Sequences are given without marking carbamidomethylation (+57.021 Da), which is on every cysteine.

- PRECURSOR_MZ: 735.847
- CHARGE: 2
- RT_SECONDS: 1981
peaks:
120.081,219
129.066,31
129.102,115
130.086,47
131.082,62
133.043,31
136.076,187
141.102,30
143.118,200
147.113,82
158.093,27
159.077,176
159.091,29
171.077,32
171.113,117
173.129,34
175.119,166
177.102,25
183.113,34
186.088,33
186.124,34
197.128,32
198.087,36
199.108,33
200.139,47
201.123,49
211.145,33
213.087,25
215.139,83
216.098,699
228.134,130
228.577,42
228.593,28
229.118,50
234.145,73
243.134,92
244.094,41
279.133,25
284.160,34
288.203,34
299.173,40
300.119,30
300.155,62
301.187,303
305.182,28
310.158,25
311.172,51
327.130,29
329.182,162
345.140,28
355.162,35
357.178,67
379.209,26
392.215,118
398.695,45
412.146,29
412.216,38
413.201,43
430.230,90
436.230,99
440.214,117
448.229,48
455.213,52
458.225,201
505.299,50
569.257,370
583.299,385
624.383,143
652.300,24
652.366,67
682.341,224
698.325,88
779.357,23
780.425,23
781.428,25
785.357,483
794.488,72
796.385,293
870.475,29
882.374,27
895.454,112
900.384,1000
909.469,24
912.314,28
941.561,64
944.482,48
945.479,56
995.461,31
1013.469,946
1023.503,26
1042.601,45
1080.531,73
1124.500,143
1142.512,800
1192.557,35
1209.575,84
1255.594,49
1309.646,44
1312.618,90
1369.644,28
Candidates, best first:
* TGGLEIDSDFGGFR (99%)
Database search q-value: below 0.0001
Taxon: Homo sapiens
Precursor neutral mass: 1469.679 Da
Explained peaks: 120.081 is Imm-F, 131.082 is a(2)+, 143.118 is int(GL-CO), 158.093 is y(1)-NH3+, 159.077 is b(2)+, 171.113 is int(GL), 175.119 is y(1)+, 198.087 is b(3)-H2O+, 201.123 is int(ID-CO), 215.139 is int(LE-CO), 216.098 is b(3)+, 228.134 is int(GGL), 229.118 is int(ID), 243.134 is int(LE), 300.155 is int(GLE), 301.187 is a(4)+, 311.172 is b(4)-H2O+, 329.182 is b(4)+, 357.178 is int(GGLE), 379.209 is y(3)+, 430.230 is a(5)+, 436.230 is y(4)+, 440.214 is b(5)-H2O+, 458.225 is b(5)+, 583.299 is y(5)+, 698.325 is y(6)+, 785.357 is y(7)+, 882.374 is y(8)-H2O+, 900.384 is y(8)+, 995.461 is y(9)-H2O+, 1013.469 is y(9)+, 1124.500 is y(10)-H2O+, 1142.512 is y(10)+, 1255.594 is y(11)+, 1312.618 is y(12)+, 1369.644 is y(13)+

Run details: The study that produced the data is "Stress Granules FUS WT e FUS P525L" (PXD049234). The sample was prepared from Homo sapiens. Sample conditions: material: stress granule immunoprecipitate; genotype: FUS P525L; treatment: anti-GFP pull-down (GFP-G3BP1); stress: sodium arsenite 0.5 mM. Protease used: trypsin. The mass spectrometer used was Orbitrap Exploris 480, with HCD as the fragmentation method.